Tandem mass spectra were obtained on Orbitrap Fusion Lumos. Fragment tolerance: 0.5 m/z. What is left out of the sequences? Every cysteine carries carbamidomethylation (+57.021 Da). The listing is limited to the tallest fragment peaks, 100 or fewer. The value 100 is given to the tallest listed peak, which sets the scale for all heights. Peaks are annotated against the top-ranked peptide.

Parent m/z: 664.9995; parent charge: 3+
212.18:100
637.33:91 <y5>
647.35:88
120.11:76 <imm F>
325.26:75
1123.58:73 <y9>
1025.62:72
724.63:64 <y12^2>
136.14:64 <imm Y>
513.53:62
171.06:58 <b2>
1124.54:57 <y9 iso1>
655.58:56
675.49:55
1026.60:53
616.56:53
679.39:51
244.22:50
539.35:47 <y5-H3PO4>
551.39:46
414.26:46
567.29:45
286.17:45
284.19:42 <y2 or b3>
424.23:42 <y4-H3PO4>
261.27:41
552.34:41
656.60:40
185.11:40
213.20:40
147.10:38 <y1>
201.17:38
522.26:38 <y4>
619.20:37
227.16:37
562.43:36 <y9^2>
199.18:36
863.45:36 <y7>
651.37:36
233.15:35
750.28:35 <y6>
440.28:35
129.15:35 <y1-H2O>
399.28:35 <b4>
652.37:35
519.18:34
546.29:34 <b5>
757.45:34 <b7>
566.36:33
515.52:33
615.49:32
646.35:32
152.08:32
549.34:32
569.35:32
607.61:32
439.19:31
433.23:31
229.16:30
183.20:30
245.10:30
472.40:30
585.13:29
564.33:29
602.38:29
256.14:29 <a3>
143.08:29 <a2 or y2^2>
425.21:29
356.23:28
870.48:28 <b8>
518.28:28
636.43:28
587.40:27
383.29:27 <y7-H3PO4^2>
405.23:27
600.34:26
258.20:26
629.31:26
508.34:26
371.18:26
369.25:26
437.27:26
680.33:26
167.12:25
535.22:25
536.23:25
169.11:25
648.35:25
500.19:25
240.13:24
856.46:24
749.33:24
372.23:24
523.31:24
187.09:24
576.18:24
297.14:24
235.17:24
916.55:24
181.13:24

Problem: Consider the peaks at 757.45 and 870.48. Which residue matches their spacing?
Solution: A gap of 113.03 fits leucine or isoleucine (L/I), residue mass 113.08.

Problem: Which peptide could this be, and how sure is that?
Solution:
1) LGLDFPNLPYLIDGT[Phospho]HK	99%

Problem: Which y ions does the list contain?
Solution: y1, y4, y5, y6, y7, y9 and y12.

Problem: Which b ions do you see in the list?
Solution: b2, b4, b5, b7 and b8.

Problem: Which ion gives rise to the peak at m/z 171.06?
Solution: The peak at m/z 171.06 is the ion b2, which here means the first 2 residues (LG), charge 1+.

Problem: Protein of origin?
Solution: Glutathione S-transferase Mu 2 (GSTM2, P28161), residues 53 to 69.